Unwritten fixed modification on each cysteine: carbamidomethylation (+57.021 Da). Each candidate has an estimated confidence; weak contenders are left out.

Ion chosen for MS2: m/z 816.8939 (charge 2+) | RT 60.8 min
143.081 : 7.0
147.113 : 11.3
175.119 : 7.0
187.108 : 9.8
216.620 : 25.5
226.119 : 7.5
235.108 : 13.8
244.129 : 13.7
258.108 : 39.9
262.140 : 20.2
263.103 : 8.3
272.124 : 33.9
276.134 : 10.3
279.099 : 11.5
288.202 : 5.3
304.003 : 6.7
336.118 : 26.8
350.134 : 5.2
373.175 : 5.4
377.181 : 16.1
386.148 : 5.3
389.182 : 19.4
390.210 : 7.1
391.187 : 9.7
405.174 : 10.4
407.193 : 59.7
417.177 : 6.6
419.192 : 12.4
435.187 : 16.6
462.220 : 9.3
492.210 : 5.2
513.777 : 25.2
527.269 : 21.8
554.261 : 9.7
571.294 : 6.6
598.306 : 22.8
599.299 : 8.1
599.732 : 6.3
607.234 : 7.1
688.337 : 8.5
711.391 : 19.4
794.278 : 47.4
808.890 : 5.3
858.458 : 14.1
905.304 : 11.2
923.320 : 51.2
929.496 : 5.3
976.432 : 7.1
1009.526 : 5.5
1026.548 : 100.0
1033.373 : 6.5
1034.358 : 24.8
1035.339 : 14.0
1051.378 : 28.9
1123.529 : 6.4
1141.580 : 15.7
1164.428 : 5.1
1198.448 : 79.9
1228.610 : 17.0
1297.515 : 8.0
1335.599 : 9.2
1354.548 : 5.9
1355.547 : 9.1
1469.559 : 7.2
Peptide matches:
- AADFSDPAFLAHTNR, almost certain, 99%
Modifications: none; Chemical formula: C72H105N21O23; Mass error: +2.5 ppm; Bonds covered: 12 of 14; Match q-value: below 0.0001; Source protein: Serpin family D member 1 (SERPIND1, F6R4P6); Protein's organism: Bos taurus; Order not fixed by the main ion series: T13-N14
Peak labels:
y1+ 175.119
y3+ 390.210
y4+ 527.269
y5+ 598.306
y6+ 711.391
y7+ 858.458
y8+ 929.496
y9+ 1026.548
y9++ 513.777
y10+ 1141.580
y10++ 571.294
y11+ 1228.610
y12++ 688.337
b2+ 143.081
b3+ 258.108
b4+ 405.174
b5+ 492.210
b6+ 607.234
y9-NH3+ 1009.526
a4+ 377.181
int(DFS) 350.134

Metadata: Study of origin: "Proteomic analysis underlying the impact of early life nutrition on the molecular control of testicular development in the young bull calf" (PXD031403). Sampled organism(s): Bos taurus. Experimental condition: material: testes parenchyma. Protein digestion was performed with trypsin. These are HCD spectra acquired on Q Exactive.